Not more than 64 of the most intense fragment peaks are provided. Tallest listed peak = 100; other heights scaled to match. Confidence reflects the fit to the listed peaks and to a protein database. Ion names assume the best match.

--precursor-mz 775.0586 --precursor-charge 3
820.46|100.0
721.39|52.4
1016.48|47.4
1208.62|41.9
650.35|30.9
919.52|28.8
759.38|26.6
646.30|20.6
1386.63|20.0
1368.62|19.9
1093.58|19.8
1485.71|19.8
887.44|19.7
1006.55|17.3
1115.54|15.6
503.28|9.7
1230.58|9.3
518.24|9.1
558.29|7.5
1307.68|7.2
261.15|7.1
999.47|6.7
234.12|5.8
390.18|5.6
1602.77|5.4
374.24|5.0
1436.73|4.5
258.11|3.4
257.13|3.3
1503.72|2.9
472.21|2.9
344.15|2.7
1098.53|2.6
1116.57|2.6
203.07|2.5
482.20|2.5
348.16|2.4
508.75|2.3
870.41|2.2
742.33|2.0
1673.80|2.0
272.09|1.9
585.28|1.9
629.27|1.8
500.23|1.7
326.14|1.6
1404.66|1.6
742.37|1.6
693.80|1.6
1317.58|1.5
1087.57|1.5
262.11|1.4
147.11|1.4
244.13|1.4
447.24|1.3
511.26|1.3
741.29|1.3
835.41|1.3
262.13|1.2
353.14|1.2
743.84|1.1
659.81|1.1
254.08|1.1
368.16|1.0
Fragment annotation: 147.11 is y1 +K, 261.15 is y2 +N, 374.24 is y3 +I, 503.28 is y4 +E, 650.35 is y5 +F, 721.39 is y6 +A, 820.46 is y7 +V, 919.52 is y8 +V, 1006.55 is y9 +S, 1093.58 is y10 +S, 1208.62 is y11 +D, 1307.68 is y12 +V, 1436.73 is y13 +E, 390.18 is b3 +NFQ, 518.24 is b4 +Q, 646.30 is b5 +Q, 759.38 is b6 +L, 887.44 is b7 +Q, 1016.48 is b8 +E, 1115.54 is b9 +V, 1230.58 is b10 +D, 1317.58 is b11 +S, 1404.66 is b12 +S, 1503.72 is b13 +V, 1602.77 is b14 +V, 1673.80 is b15 +A, 244.13 is y2-NH3, 500.23 is b4-H2O, 629.27 is b5-NH3, 870.41 is b7-NH3, 999.47 is b8-NH3, 1098.53 is b9-NH3, 1386.63 is b12-H2O, 1485.71 is b13-H2O, 234.12 is a2, 203.07 is internal DS, 257.13 is internal QQ, 258.11 is internal QE, 348.16 is internal AFE
Interpretation: NFQQQLQEVDSSVVAFEINK
Confidence: 99%
Elemental formula: C102H159N27O35
Calculated mass: 2322.1492 Da
Mass error: +2.1 ppm
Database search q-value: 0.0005

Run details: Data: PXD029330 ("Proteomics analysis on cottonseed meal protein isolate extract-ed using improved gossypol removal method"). The sample was obtained from Gossypium hirsutum. Cleaved with trypsin. Analysis was carried out on TripleTOF 6600.